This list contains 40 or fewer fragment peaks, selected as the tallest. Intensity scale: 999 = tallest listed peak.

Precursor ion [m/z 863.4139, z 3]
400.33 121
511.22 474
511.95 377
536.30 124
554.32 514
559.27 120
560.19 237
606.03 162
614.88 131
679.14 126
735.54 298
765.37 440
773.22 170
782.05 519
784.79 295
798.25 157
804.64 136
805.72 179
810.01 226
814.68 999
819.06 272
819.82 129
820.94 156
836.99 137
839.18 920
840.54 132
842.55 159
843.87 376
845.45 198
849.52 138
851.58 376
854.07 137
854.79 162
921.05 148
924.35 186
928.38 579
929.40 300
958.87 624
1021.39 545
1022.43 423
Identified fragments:
m/z 559.27: y4
m/z 924.35: y7 +PMH
m/z 400.33: b2 +[+229.1629]-VA
m/z 819.06: y14-98^2
m/z 614.88: b10-98^2
m/z 735.54: b12-98^2
m/z 511.22: y8^2 or b7^2
m/z 679.14: b11-98^2 or y5-17
m/z 784.79: y13^2 or b12^2
m/z 1021.39: y8 or b7
Rank 1: [+229.1629]-VAPQNDS[+79.9663]FGTQLPPMHQQQR
Chance of being right: 0.60
Runners-up: [+229.1629]-VAPQNDSFGT[+79.9663]QLPPMHQQQR (prob. 0.30)
Organism: Homo sapiens; Observed mass: 2587.220 Da

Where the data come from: The sample material stems from Homo sapiens. The sample was digested using trypsin. Recorded with CID fragmentation (instrument: Orbitrap Fusion Lumos). MS2 resolution: low (0.5 m/z tolerance).